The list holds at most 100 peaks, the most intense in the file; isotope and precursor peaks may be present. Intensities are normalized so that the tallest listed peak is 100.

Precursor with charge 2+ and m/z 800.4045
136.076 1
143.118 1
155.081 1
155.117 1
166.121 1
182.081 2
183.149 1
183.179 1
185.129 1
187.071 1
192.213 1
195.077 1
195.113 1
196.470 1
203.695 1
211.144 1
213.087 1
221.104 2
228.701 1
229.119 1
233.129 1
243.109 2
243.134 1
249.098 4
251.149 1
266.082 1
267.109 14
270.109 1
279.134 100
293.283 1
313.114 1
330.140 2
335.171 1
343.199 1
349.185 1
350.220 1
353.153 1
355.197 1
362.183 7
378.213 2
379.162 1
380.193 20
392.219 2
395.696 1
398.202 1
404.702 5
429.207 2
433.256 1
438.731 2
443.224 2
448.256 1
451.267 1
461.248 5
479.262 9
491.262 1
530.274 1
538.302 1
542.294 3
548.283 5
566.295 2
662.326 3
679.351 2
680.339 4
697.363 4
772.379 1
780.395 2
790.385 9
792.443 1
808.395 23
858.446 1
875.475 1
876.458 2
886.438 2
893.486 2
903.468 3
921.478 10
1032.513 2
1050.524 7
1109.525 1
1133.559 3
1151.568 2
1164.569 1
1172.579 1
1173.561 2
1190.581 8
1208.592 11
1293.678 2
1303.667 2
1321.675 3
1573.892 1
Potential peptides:
1) EHIVSNQIETGLPY - 99%
Chemical formula: C71H110N18O24
Mass error: +0.3 ppm
Source protein: Ribonucleoside-diphosphate reductase large subunit (rnr-1, Q03604)
Organism: Caenorhabditis elegans
Marked peaks: imm(Y) 136.076, y1 182.081, int(LP-CO) 183.149, int(LP) 211.144, int(NQ) 243.109, int(IE) 243.134, b2-H2O 249.098, int(HI) 251.149, b2 267.109, y2 279.134, int(SNQ) 330.140, int(HIV) 350.220, b3-H2O 362.183, b3 380.193, y3 392.219, b7-H2O++ 395.696, b7++ 404.702, int(VSNQ) 429.207, int(SNQI) 443.224, a4 451.267, b8++ 461.248, b4 479.262, a5 538.302, b5-H2O 548.283, b5 566.295, b6-H2O 662.326, b6 680.339, a7 780.395, b7-H2O 790.385, b7 808.395, a8 893.486, b8-H2O 903.468, b8 921.478, b9-H2O 1032.513, b9 1050.524, b10-H2O 1133.559, b10 1151.568, b11-H2O 1190.581, b11 1208.592, a12 1293.678, b12-H2O 1303.667, b12 1321.675

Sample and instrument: Sample origin: Caenorhabditis elegans. Recorded for this sample: strain: syp-4::ha(ie29); gfp::cosa-1(meIs8); genotype: HA-tagged SYP-4, GFP-tagged COSA-1; material: meiotic nuclei from germline; time: young adult (48 hours after L1); medium: peptone-enriched nematode growth medium with E. coli OP50; treatment: bait: anti-HA antibody (SYP-4::HA); extract: anti-HA immunoprecipitation, in-gel digestion. Proteins were subjected to digestion with chymotrypsin.